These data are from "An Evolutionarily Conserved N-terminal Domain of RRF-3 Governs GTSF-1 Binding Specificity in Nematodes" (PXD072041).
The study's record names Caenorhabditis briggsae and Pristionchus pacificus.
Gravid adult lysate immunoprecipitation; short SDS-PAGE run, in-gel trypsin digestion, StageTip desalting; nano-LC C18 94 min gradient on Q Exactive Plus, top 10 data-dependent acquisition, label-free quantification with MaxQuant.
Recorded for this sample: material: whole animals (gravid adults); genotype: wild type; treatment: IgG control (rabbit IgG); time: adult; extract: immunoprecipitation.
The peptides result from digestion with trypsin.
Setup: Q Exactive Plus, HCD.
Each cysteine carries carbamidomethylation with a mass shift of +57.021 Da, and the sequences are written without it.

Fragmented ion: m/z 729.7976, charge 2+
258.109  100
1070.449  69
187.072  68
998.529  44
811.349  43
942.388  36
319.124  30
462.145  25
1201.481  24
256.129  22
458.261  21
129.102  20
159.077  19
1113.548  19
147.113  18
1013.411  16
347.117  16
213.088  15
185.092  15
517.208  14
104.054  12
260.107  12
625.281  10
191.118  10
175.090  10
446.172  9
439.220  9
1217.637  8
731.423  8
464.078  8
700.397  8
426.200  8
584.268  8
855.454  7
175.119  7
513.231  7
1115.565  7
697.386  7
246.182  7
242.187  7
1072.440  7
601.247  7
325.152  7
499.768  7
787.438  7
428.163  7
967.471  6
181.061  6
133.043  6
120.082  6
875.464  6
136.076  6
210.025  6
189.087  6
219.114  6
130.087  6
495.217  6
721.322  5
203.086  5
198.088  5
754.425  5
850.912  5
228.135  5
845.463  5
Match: DAAMGAMGEGEYEK (confident)
PTMs: none
Molecular formula: C59H91N15O24S2
Calculated mass: 1457.5803 Da
Precursor error: +0.3 ppm
From protein: Hip-1 (WBGene00092142, A0A2A6BQC6)
Matched peaks: imm. M at 104.054, y1-H2O at 129.102, y1-NH3 at 130.087, imm. Y at 136.076, y1 at 147.113, a2 at 159.077, int. AM-CO at 175.090, b2 at 187.072, int. AM at 203.086, b3 at 258.109, int. AMG at 260.107, b5-H2O at 428.163, y3 at 439.220, b5 at 446.172, b6 at 517.208, y11++ at 601.247, y5 at 625.281, y7 at 811.349, y8 at 942.388, y10 at 1070.449, y11 at 1201.481